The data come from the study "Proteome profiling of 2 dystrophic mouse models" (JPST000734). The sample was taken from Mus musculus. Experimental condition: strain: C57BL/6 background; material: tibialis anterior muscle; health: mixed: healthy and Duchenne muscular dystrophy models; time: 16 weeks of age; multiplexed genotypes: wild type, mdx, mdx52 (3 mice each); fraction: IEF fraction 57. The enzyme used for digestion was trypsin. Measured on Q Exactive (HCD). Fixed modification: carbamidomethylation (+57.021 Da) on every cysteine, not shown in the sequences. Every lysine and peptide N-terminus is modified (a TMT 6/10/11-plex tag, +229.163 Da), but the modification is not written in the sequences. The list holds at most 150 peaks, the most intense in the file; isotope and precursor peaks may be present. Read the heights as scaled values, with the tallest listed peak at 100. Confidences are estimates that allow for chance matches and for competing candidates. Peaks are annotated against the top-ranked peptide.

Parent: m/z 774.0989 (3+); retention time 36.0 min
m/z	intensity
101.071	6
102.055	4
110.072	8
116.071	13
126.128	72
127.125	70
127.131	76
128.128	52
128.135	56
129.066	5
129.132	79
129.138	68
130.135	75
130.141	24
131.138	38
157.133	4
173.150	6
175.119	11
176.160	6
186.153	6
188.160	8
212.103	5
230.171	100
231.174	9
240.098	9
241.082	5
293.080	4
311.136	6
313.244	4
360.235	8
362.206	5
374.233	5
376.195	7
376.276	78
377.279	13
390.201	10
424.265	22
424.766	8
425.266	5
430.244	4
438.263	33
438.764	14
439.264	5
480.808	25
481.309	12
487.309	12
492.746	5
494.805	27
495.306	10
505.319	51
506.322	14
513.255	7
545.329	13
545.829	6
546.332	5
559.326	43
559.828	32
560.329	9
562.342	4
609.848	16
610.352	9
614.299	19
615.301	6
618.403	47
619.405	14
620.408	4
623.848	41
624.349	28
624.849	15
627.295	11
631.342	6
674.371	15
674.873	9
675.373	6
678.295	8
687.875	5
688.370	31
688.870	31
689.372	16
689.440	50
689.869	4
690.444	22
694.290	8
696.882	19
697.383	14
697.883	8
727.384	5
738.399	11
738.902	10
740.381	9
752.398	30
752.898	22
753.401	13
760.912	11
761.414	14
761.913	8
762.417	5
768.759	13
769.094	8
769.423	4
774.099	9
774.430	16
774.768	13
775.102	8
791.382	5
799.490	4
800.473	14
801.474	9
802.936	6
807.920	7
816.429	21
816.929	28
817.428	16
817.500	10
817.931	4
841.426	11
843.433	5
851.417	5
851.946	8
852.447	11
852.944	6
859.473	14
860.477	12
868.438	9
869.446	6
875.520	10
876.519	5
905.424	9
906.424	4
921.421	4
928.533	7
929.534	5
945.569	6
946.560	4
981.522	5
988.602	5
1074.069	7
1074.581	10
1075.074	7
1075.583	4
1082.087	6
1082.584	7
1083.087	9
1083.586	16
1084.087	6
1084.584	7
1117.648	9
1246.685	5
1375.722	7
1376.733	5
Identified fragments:
ion	m/z
y1 +K	376.276
y2 +Q[+0.9840]	505.319
y3 +L	618.403
y4 +A	689.440
y5 +Q	817.500
b1 +C	390.201
b2(2+) +K	374.233
b3 +Q	875.520
b3(2+)	438.263
b4 +L	988.602
b4(2+)	494.805
b5 +E	1117.648
b5(2+)	559.326
b6 +E	1246.685
b6(2+)	623.848
b7 +E	1375.722
b7(2+)	688.370
b8(2+) +Q	752.398
b9(2+) +Q	816.429
b10(2+) +A	851.946
y2-18	487.309
y5-17	800.473
y6-17	928.533
b9-17(2+)	807.920
b10-17(2+)	843.433
a1	362.206
prec(3+)	774.099
imm. Q	101.071
imm. E	102.055
whole tag	230.171
reporter ion	126.128
reporter ion	127.125
reporter ion	127.131
reporter ion	128.128
reporter ion	128.135
reporter ion	129.132
reporter ion	129.138
reporter ion	130.135
reporter ion	130.141
reporter ion	131.138
whole tag 13C	231.174
y1 13C	377.279
b3(2+) 13C	438.764
b3(2+) 13C2	439.264
b4(2+) 13C	495.306
y2 13C	506.322
b5(2+) 13C	559.828
b5(2+) 13C2	560.329
y3 13C	619.405
y3 13C2	620.408
b6(2+) 13C	624.349
b6(2+) 13C2	624.849
b7(2+) 13C	688.870
b7(2+) 13C2	689.372
b7(2+) 13C3	689.869
y4 13C	690.444
b8(2+) 13C	752.898
b8(2+) 13C2	753.401
prec(3+) 13C	774.430
prec(3+) 13C2	774.768
prec(3+) 13C3	775.102
y5-17 13C	801.474
b9(2+) 13C	816.929
b9(2+) 13C2	817.428
b9(2+) 13C3	817.931
b10(2+) 13C	852.447
b10(2+) 13C2	852.944
b3 13C	876.519
y6-17 13C	929.534
b7 13C	1376.733
Putative peptide: CKQLEEEQQALQ[+0.9840]K
Confidence in the match: 0.99
Alternative assignments: none close
Chemical formula: C91[13C]12H173N22[15N]3O32S
Calculated mass: 2319.2713 Da
Mass error: +1.5 ppm
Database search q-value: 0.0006
From protein: Tropomyosin beta chain (Tpm2, P58774)
Position in protein: 36-48
Species: Mus musculus